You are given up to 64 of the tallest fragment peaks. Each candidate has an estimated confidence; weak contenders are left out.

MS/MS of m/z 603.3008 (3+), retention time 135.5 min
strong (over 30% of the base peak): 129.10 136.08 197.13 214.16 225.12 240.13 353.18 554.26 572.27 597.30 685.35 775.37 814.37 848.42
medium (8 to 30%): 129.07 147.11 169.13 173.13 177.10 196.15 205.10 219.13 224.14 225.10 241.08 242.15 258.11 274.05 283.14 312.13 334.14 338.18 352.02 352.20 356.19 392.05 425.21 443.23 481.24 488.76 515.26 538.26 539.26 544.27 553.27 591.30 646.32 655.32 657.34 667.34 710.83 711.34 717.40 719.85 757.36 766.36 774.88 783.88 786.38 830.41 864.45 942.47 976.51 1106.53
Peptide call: QLQEGFEKYIESHSI [0.99]
Chemical formula: C81H122N20O27
Calculated monoisotopic mass: 1806.8788 Da
Precursor mass error: +1.0 ppm
Bond coverage: 10 of 14
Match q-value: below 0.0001
Protein match: D-alanine aminotransferase (dat, P63511)
Taxon: Staphylococcus aureus
Precursor neutral mass: 1806.881 Da
Order not shown by the fragments: Q1-L2, G5-E7, S14-I15
Peak identities:
| m/z | ion |
|---|---|
| 136.08 | Y immonium |
| 177.10 | int GF-CO |
| 205.10 | int GF |
| 214.16 | a2 |
| 219.13 | y2 |
| 224.14 | b2-H2O |
| 225.10 | int SH |
| 225.12 | b2-NH3 |
| 242.15 | b2 |
| 258.11 | int QE |
| 312.13 | int SHS |
| 334.14 | int EGF |
| 338.18 | y3-H2O |
| 352.20 | b3-H2O |
| 353.18 | b3-NH3 |
| 356.19 | y3 |
| 425.21 | y4-H2O |
| 443.23 | y4 |
| 481.24 | b4-H2O |
| 488.76 | y8^2 |
| 538.26 | b5-H2O |
| 544.27 | y9-H2O^2 |
| 554.26 | y5-H2O |
| 572.27 | y5 |
| 597.30 | p-H2O^3 |
| 646.32 | y11-H2O^2 |
| 655.32 | y11^2 |
| 667.34 | y6-H2O |
| 685.35 | y6 |
| 710.83 | y12-H2O^2 |
| 719.85 | y12^2 |
| 774.88 | y13-H2O^2 |
| 775.37 | y13-NH3^2 |
| 783.88 | y13^2 |
| 786.38 | b13-H2O^2 |
| 814.37 | b7-H2O |
| 830.41 | y7-H2O |
| 848.42 | y7 |
| 942.47 | b8-H2O |
| 976.51 | y8 |

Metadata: The sample originates from Staphylococcus aureus. Sample conditions: material: cytoplasmic proteins; method: label-free nanoLC-MS/MS. The proteins had been digested by trypsin.